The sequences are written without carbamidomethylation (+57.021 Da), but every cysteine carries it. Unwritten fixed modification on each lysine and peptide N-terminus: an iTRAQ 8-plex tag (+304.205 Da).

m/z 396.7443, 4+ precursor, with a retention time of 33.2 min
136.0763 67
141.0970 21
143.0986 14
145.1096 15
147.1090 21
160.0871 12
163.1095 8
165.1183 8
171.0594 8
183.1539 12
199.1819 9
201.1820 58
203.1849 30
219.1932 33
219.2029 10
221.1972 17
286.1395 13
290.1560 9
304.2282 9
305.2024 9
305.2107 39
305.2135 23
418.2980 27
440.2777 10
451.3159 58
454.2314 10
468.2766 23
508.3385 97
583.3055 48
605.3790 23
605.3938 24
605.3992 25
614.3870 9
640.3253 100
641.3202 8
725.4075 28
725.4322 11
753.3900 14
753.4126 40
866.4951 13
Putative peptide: YDGIILPGK 99%
Mods: only the fixed ones | Theoretical neutral mass: 1582.9544 Da | Precursor mass error: -4.0 ppm | Backbone bonds with an ion: 8 of 8 | Neutral mass: 1582.948 Da
Fragment ions: 451.3159 [y1], 508.3385 [y2], 605.3938 [y3], 468.2766 [b1], 583.3055 [b2], 640.3253 [b3], 753.4126 [b4], 866.4951 [b5], 440.2777 [a1], 286.1395 [internal-DGI], 136.0763 [immonium Y], 305.2135 [intact tag]

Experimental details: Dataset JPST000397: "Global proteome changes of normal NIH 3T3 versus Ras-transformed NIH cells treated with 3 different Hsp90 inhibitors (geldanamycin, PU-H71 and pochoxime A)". The material is from Mus musculus. Sample conditions: material: cultured fibroblast cells; time: 24 h treatment; medium: DMEM with 10% fetal bovine serum; mixed in run: normal NIH-3T3 and Ras-transformed NIH-3T3 cells treated with vehicle (DMSO), geldanamycin, PU-H71 or pochoxime A. Protease used: trypsin. The peptides were measured on TripleTOF 5600.